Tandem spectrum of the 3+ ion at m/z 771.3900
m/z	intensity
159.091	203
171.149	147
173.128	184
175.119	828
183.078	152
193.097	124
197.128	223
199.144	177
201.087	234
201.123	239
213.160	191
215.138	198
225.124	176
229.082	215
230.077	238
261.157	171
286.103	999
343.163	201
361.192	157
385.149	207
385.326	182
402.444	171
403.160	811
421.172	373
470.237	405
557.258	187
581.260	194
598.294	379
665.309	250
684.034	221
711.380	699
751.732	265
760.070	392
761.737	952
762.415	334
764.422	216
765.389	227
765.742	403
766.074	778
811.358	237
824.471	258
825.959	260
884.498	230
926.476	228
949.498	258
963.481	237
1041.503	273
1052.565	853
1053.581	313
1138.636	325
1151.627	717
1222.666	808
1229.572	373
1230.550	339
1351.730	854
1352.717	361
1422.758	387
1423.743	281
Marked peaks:
470.237	y4
598.294	y5
711.380	y6
824.471	y7
1052.565	y9
1151.627	y10
1222.666	y11
1351.730	y12
1422.758	y13
229.082	b2
286.103	b3
581.260	y5-NH3
201.087	a2
765.389	prec-H2O 3+
343.163	internal DNL
Possible peptides:
1. [Acetyl]-ADGYVDNLAEAVDLLLQHADK [fairly confident, 90%]
Calculated mass: 2311.1332 Da | Backbone bonds with an ion: 11 of 20 | Protein: Phospholysine phosphohistidine inorganic pyrophosphate phosphatase (LHPP, Q9H008) | Location: 250-270 | Taxon: Homo sapiens | Neutral mass: 2311.148 Da | Residues whose order the peaks leave open: A1-D2, Y4-L8, D13-L14, H18-K21

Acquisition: Sampled organism(s): Homo sapiens. Sample conditions: material: monocyte culture supernatant (secretome); method: SDS-PAGE in-gel digest, nanoLC-MS/MS Q Exactive HCD, label-free. Protein digestion was performed with trypsin. The experiment used HCD for fragmentation.